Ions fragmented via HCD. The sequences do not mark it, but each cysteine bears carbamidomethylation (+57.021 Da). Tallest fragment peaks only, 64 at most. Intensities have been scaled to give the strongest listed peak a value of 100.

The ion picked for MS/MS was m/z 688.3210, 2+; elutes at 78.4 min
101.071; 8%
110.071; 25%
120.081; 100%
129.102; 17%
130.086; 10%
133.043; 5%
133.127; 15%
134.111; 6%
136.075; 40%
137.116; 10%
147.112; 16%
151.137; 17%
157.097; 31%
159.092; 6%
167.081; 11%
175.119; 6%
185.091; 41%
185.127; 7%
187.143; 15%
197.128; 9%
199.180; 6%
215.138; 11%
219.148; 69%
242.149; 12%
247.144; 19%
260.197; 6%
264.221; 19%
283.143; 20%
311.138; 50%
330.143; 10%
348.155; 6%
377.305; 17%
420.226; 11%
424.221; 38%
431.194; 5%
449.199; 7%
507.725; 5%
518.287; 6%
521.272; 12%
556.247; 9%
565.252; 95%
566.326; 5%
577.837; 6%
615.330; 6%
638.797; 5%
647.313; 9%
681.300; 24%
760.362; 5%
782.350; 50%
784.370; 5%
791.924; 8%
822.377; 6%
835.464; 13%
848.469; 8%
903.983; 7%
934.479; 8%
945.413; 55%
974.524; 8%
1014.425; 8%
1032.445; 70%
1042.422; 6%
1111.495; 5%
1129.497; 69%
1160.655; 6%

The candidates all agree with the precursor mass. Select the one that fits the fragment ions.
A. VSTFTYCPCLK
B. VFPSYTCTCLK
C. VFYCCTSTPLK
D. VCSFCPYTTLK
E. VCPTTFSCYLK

VFPSYTCTCLK (B). Matched b and y ions stand at 4 for A, 11 for B, 6 for C, 3 for D and 3 for E.

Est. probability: 0.99
Peak identities:
147.112: y1
260.197: y2
420.226: y3
521.272: y4
681.300: y5
782.350: y6
945.413: y7
1032.445: y8
1129.497: y9
565.252: y9 2+
247.144: b2
129.102: y1-H2O
130.086: y1-NH3
1014.425: y8-H2O
507.725: y8-H2O 2+
1111.495: y9-H2O
556.247: y9-H2O 2+
219.148: a2
157.097: internal-PS-CO
167.081: internal-PS-H2O
185.091: internal-PS
330.143: internal-PSY-H2O
348.155: internal-PSY
449.199: internal-PSYT
120.081: F immonium
133.043: C(cam) immonium
136.075: Y immonium